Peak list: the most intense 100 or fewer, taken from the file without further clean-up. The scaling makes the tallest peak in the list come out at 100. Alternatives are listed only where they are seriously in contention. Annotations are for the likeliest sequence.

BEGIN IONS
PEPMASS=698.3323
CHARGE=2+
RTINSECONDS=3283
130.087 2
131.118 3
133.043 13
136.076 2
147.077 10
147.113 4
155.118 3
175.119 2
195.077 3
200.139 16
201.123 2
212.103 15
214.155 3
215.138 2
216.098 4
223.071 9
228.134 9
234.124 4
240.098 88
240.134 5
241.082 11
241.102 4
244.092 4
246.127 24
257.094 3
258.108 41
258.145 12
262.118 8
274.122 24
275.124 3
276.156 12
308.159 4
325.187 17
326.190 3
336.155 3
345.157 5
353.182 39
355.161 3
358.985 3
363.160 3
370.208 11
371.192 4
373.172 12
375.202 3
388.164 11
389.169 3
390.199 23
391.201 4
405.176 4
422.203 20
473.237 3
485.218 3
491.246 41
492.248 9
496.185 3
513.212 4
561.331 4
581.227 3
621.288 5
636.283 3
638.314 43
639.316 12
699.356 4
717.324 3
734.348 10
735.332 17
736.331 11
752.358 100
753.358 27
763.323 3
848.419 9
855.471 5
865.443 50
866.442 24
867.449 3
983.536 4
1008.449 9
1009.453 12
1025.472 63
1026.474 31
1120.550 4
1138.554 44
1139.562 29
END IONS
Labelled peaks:
m/z 752.358: y6
m/z 240.098: b2-H2O
m/z 1025.472: y8
m/z 865.443: y7
m/z 1138.554: y9
m/z 638.314: y5
m/z 491.246: y4
m/z 258.108: b2
m/z 353.182: b3-H2O
m/z 1026.474: y8 13C
m/z 1139.562: y9 13C
m/z 753.358: y6 13C
m/z 246.127: LC(cam)-CO internal
m/z 274.122: LC(cam) internal
m/z 866.442: y7 13C
m/z 390.199: y3
m/z 735.332: y6-NH3
m/z 200.139: IN-CO internal
m/z 133.043: immonium C(cam)
m/z 373.172: y3-NH3
m/z 258.145: y2-H2O
m/z 639.316: y5 13C
m/z 276.156: y2
m/z 736.331: y6-NH3 13C
m/z 241.082: b2-NH3
m/z 388.164: C(cam)IN internal
m/z 734.348: y6-H2O
m/z 1008.449: y8-NH3
m/z 848.419: y7-NH3
m/z 492.248: y4 13C
m/z 228.134: IN internal
m/z 262.118: NF internal
m/z 621.288: y5-NH3
m/z 241.102: b2-H2O 13C
m/z 216.098: TN internal
m/z 147.113: y1
m/z 513.212: b4-H2O
m/z 1120.550: y9-H2O
m/z 391.201: y3 13C
m/z 234.124: NF-CO internal
m/z 371.192: b3
m/z 244.092: NE internal
m/z 867.449: y7 13C2
m/z 389.169: C(cam)IN internal 13C
m/z 275.124: LC(cam) internal 13C
m/z 375.202: INF internal
m/z 473.237: y4-H2O
m/z 130.087: y1-NH3
Possible peptides:
* EQLC(cam)INFTNEK [0.99]
Formula: C59H94N16O21S | Theoretical neutral mass: 1394.6500 Da | Precursor mass error: +0.0 ppm | Matched intensity: 83% | Bond coverage: 9 of 10 | Measured neutral mass: 1394.650 Da | Termini: one end was not made by the enzyme

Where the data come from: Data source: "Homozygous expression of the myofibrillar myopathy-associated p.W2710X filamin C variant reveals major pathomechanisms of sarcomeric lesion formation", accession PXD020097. The specimen is from Mus musculus. Recorded for this sample: material: soleus muscle fiber sarcoplasm, laser-microdissected; extract: tryptic digest. Proteolytic enzyme: trypsin. Measurements were performed with Q Exactive as the instrument.